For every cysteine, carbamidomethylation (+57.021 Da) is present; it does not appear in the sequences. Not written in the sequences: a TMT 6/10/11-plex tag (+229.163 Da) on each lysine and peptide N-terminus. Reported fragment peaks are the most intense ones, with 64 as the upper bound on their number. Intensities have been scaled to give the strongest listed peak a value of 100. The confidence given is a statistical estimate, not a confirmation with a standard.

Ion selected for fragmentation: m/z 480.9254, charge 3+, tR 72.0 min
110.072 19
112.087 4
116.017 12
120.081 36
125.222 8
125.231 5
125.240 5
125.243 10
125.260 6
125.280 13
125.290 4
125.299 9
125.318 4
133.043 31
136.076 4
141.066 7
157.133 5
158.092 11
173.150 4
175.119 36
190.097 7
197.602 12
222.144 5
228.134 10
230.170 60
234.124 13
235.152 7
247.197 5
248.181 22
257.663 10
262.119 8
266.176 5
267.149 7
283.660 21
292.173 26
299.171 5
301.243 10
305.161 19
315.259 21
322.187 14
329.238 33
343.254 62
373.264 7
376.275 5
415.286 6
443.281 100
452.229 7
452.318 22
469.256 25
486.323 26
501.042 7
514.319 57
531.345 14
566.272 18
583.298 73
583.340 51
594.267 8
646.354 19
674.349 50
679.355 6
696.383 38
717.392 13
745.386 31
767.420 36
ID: VNACALNFFR
ID confidence: confident, 99%
Chemical formula: C62[13C]4H102N17[15N]O16S
Calculated monoisotopic mass: 1439.7546 Da
Error: -0.2 ppm
Cleavages seen: 9 of 9
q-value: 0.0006
Source protein: NADH dehydrogenase [ubiquinone] 1 alpha subcomplex subunit 8 (NDUFA8, A0A8C5F933)
Organism: Gadus morhua
Order taken from the database: none
Labelled peaks: R-NH3 immonium at 112.087 | F immonium at 120.081 | C(cam) immonium at 133.043 | y1-NH3 at 158.092 | y1 at 175.119 | internal LN at 228.134 | tag ion at 230.170 | internal NF-CO at 234.124 | internal NF at 262.119 | internal ALN at 299.171 | a1 at 301.243 | y2-NH3 at 305.161 | y2 at 322.187 | b1 at 329.238 | a2 at 415.286 | b2 at 443.281 | y3-NH3 at 452.229 | y3 at 469.256 | a3 at 486.323 | b3 at 514.319 | y4-NH3 at 566.272 | y4 at 583.298 | a4 at 646.354 | b4 at 674.349 | y5-NH3 at 679.355 | y5 at 696.383 | a5 at 717.392 | b5 at 745.386 | y6 at 767.420

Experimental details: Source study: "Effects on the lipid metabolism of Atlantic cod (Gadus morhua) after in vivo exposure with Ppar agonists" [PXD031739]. The sample under study is from Gadus morhua. Sample conditions: material: liver. The peptides result from digestion with trypsin. The spectra come from Q Exactive, and fragmentation was by HCD.